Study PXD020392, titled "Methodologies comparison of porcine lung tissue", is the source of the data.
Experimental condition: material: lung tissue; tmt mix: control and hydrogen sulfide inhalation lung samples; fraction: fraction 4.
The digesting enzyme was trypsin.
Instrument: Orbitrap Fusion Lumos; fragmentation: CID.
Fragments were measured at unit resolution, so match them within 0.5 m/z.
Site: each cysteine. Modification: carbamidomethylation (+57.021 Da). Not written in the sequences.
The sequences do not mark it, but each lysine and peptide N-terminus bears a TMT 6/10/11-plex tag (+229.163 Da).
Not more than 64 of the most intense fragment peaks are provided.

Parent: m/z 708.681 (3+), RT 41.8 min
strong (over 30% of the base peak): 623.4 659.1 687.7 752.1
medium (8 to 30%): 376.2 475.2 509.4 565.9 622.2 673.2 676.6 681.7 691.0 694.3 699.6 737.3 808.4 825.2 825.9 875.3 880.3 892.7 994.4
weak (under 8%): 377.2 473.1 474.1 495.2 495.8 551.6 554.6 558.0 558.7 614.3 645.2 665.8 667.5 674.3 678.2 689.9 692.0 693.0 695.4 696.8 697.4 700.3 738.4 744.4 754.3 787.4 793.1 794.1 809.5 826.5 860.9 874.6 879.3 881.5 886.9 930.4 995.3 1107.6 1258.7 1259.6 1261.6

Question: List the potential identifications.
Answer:
- EDQYDHLDAADM(+15.99)VK	99%

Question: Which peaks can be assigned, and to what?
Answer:
m/z 376.2: y1
m/z 475.2: y2
m/z 622.2: y3
m/z 737.3: y4
m/z 808.4: y5
m/z 879.3: y6
m/z 994.4: y7
m/z 1107.6: y8
m/z 825.9: y12^2+
m/z 474.1: b2
m/z 880.3: b5
m/z 509.4: b6^2+
m/z 565.9: b7^2+
m/z 623.4: b8^2+
m/z 659.1: b9^2+
m/z 694.3: b10^2+
m/z 752.1: b11^2+
m/z 825.2: b12^2+
m/z 875.3: b13^2+
m/z 377.2: y1 13C
m/z 738.4: y4 13C
m/z 809.5: y5 13C
m/z 881.5: b5 13C
m/z 995.3: y7 13C